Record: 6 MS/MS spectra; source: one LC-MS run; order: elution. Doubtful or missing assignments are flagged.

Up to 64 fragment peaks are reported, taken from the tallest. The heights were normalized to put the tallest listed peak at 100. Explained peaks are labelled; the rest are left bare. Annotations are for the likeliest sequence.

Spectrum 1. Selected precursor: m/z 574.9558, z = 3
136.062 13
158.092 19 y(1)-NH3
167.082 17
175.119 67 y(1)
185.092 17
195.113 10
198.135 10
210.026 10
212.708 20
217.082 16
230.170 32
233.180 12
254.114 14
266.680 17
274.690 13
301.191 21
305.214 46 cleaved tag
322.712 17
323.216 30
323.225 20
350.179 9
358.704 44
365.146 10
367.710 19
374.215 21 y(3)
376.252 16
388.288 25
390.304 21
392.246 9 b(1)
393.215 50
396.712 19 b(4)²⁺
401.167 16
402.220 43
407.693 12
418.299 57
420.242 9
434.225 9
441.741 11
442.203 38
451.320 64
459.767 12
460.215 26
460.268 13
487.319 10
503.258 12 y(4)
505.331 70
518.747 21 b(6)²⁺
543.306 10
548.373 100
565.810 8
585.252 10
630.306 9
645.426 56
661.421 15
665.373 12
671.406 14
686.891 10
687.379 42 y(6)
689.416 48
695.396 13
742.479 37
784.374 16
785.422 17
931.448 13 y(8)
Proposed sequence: [TMTpro]-SREDEDALEQAR (90%)
Molecular formula: C63[13C]7H116N20[15N]2O28
Theoretical neutral mass: 1721.8505 Da
Mass error: -2.9 ppm

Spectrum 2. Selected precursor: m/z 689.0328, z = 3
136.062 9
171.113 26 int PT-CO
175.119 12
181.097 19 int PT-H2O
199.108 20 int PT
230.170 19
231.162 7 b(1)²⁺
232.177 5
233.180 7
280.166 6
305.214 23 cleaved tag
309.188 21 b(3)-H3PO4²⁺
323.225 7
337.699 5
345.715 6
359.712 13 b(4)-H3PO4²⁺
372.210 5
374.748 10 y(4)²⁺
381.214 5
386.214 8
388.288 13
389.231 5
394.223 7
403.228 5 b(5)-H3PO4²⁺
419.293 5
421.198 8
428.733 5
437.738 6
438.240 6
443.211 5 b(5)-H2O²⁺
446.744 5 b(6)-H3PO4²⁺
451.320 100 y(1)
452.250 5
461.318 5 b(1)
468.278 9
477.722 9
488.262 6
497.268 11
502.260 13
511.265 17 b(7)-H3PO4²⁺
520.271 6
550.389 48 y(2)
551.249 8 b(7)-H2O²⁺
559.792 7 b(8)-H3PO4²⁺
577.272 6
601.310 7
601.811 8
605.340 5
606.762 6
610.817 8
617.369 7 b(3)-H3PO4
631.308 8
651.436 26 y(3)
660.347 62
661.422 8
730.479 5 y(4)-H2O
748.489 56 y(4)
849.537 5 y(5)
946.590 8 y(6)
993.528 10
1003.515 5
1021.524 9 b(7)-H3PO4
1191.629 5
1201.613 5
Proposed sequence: [TMTpro]-RSS[Phospho]TSSEPTPTVK[TMTpro] (75%); or [TMTpro]-RS[Phospho]STSSEPTPTVK[TMTpro] (20%)
Localization is not certain.

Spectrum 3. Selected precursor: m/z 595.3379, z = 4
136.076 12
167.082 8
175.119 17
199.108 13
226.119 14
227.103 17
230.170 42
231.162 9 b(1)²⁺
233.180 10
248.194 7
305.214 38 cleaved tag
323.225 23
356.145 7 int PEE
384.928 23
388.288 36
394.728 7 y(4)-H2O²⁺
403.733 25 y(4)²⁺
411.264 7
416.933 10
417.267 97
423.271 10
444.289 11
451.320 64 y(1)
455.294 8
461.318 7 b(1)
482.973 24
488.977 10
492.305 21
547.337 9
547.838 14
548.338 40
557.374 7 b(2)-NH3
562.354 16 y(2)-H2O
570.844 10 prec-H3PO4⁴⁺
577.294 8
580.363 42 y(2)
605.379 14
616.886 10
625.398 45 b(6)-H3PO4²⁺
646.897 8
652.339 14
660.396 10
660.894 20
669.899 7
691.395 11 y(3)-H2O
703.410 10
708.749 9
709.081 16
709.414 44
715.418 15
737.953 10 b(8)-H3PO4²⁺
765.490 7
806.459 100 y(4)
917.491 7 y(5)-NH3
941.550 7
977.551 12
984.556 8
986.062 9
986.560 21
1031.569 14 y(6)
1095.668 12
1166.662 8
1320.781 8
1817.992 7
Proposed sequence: [TMTpro]-RISSK[TMTpro]S[Phospho]PQPEEK[TMTpro] (80%); or [TMTpro]-RIS[Phospho]SK[TMTpro]SPQPEEK[TMTpro] (10%); or [TMTpro]-RISS[Phospho]K[TMTpro]SPQPEEK[TMTpro] (5%)
Localization is not certain.

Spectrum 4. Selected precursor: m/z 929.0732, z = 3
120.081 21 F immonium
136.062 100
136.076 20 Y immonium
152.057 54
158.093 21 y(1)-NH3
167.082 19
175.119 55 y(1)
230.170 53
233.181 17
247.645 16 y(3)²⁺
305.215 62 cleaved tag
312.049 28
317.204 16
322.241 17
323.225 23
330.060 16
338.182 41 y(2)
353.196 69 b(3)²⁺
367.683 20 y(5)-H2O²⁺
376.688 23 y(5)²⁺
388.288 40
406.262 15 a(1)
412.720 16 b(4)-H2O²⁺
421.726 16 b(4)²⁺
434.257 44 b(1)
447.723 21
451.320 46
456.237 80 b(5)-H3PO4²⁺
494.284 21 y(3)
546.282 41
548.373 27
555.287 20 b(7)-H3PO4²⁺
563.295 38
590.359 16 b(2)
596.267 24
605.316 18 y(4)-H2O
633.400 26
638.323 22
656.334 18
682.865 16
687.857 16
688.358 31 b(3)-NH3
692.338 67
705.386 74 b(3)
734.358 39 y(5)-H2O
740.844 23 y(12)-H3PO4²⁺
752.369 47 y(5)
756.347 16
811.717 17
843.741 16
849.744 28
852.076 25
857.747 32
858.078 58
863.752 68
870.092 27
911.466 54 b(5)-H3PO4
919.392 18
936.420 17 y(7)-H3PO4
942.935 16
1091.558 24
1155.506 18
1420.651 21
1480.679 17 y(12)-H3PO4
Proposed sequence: [TMTpro]-ERDHS[Phospho]PTPSVFNS[Phospho]DEERYR (50%); or [TMTpro]-ERDHS[Phospho]PTPS[Phospho]VFNSDEERYR (40%)
Localization is not certain.

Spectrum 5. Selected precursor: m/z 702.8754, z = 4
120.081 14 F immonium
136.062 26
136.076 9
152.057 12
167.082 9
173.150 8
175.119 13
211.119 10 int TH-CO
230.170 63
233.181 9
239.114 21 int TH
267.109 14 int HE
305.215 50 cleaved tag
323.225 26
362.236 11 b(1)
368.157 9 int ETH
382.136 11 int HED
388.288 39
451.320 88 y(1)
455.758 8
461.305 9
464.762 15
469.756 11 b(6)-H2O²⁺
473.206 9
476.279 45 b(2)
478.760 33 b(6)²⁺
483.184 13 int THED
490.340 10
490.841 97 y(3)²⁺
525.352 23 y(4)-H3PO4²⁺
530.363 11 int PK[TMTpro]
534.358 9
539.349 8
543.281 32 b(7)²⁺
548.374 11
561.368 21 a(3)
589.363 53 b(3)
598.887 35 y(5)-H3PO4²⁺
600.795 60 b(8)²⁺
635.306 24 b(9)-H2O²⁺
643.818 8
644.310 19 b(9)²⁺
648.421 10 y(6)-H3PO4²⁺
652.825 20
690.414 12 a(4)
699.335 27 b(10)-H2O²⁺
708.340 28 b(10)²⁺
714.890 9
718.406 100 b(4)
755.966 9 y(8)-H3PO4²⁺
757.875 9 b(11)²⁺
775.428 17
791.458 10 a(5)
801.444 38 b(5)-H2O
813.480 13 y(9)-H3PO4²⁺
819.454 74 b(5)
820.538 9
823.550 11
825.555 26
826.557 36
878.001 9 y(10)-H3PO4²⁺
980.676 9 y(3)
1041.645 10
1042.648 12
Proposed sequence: [TMTpro]-GNLETHEDSQVFS[Phospho]PK[TMTpro]K[TMTpro] (99%)
Molecular formula: C102[13C]21H198N25[15N]6O40P
Theoretical neutral mass: 2807.4677 Da
Mass error: +1.7 ppm

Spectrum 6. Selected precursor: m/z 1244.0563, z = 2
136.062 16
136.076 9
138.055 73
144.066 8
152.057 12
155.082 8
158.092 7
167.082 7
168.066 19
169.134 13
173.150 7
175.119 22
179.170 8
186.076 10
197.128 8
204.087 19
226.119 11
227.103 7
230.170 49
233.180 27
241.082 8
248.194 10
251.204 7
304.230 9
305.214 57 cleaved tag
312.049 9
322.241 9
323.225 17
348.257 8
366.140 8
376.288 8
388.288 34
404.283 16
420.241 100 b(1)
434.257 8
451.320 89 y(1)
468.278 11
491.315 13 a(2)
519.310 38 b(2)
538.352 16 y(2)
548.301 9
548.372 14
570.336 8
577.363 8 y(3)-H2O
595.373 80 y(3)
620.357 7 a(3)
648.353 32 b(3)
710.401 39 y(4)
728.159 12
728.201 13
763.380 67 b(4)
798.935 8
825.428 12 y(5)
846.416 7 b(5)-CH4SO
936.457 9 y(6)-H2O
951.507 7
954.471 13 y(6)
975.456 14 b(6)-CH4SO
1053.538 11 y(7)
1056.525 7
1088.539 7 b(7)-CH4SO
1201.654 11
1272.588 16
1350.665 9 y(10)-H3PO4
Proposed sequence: [TMTpro]-DVEDM[Oxidation]ELS[Phospho]DVEDDGSK[TMTpro] (99%)
Molecular formula: C86[13C]14H162N19[15N]4O45PS
Theoretical neutral mass: 2486.0905 Da
Mass error: +3.1 ppm

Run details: Species sampled: Mus musculus. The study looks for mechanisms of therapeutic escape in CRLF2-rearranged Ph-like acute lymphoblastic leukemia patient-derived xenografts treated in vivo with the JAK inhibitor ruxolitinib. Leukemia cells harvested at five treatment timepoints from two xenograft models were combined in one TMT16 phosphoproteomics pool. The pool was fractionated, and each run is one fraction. Digest: trypsin. Fragmentation by HCD; spectra measured on Q Exactive HF.